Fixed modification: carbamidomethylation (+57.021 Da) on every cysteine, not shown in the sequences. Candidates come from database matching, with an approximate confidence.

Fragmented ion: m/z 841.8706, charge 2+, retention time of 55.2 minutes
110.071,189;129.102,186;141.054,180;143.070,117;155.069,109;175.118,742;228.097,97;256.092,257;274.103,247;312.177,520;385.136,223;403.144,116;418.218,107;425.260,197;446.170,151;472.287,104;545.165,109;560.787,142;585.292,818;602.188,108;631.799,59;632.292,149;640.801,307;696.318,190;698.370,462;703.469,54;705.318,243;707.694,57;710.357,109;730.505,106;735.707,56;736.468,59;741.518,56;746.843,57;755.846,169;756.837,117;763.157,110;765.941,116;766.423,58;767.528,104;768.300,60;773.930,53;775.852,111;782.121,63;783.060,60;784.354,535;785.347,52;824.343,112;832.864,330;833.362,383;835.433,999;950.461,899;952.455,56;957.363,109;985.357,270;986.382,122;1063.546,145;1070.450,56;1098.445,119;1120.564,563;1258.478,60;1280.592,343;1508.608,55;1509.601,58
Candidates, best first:
  DGTECGIDHICIHR (0.99)
Mods: only the fixed ones | Calculated mass: 1681.7301 Da | Precursor mass error: -2.0 ppm | Explained intensity: 81% | Organism: Homo sapiens | Observed mass: 1681.727 Da | Stretches of unproven order: none
Fragment matches: 110.071 [imm H] | 175.118 [y1] | 256.092 [b3-H2O] | 274.103 [b3] | 312.177 [y2] | 385.136 [b4-H2O] | 403.144 [b4] | 425.260 [y3] | 446.170 [int(CGID)] | 545.165 [b5-H2O] | 560.787 [y9^2] | 585.292 [y4] | 602.188 [b6-H2O] | 631.799 [y10-H2O^2] | 632.292 [y10-NH3^2] | 640.801 [y10^2] | 696.318 [y11-H2O^2] | 698.370 [y5] | 705.318 [y11^2] | 746.843 [y12-H2O^2] | 755.846 [y12^2] | 775.852 [y13-NH3^2] | 784.354 [y13^2] | 832.864 [precursor-H2O^2] | 833.362 [precursor-NH3^2] | 835.433 [y6] | 950.461 [y7] | 957.363 [a9] | 985.357 [b9] | 1063.546 [y8] | 1070.450 [a10] | 1098.445 [b10] | 1120.564 [y9] | 1258.478 [b11] | 1280.592 [y10] | 1508.608 [b13] | 1509.601 [b13 iso1]

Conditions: Material from Homo sapiens was analysed. Conditions of this sample: material: ejaculated spermatozoa. Proteins were cut into peptides with trypsin. Note that fragmentation was by HCD.